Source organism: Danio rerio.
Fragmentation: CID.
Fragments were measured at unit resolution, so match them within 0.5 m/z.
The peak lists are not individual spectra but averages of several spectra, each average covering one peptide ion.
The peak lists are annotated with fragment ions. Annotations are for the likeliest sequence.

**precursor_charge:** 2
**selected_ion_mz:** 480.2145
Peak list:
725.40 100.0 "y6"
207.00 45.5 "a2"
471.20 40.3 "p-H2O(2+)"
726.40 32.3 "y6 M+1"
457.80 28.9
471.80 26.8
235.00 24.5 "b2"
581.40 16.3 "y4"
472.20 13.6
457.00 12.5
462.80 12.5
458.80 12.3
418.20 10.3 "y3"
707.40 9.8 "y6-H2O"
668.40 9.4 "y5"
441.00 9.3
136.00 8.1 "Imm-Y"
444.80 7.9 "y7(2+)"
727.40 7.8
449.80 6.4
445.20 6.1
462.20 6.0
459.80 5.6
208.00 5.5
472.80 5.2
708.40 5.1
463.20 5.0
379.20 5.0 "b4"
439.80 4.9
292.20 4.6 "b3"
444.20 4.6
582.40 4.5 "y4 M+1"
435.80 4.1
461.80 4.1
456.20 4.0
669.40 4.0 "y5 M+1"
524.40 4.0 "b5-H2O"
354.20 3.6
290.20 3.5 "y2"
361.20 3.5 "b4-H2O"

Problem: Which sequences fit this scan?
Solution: AYGSYQDR (near certain)